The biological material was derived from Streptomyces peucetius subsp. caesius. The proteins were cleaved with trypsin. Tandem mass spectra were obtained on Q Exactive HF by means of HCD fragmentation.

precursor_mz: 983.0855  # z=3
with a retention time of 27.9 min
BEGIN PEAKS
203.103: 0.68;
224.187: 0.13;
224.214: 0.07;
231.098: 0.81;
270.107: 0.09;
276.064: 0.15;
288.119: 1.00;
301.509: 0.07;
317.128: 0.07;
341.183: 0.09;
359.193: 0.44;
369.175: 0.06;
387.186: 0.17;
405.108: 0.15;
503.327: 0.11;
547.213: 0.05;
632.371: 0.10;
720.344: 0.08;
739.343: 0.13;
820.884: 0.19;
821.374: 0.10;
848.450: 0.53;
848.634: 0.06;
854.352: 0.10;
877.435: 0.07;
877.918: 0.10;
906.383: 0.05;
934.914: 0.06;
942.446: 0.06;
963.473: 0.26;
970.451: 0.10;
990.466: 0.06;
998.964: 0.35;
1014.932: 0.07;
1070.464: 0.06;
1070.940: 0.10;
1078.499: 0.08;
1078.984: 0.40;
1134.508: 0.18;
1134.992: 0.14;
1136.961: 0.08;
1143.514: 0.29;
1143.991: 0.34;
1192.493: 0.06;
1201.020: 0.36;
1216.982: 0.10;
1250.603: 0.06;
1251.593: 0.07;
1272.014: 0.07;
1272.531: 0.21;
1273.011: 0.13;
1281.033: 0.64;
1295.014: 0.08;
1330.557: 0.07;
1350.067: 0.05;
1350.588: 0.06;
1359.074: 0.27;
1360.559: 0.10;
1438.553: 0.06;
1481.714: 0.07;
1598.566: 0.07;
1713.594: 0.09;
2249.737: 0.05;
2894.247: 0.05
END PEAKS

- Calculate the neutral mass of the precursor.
  Taking the proton mass 1.00728 off the m/z and then multiplying by 3 gives 2946.235 Da.

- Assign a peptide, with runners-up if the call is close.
  1. TEGVC(cam)DEC(cam)GGELYQRDDDSEETVRK, probability 99%

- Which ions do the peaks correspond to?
  a2	203.103
b2	231.098
b3-H2O	270.107
internal-C(cam)D	276.064
b3	288.119
internal-GVC(cam)	317.128
a4	359.193
b4-H2O	369.175
b4	387.186
internal-C(cam)DE	405.108
y4	503.327
b5	547.213
y5	632.371
y12++	739.343
y13++	820.884
y7	848.450
y14++	877.435
y23+++	906.383
y8	963.473
y16++	970.451
y17-NH3++	990.466
y17++	998.964
y18-NH3++	1070.464
y9	1078.499
y18++	1078.984
y19-H2O++	1134.508
y19-NH3++	1134.992
y19++	1143.514
y20-NH3++	1192.493
y20++	1201.020
y21-H2O++	1272.014
y21-NH3++	1272.531
y21++	1281.033
y22++	1330.557
y23-H2O++	1350.067
y23++	1359.074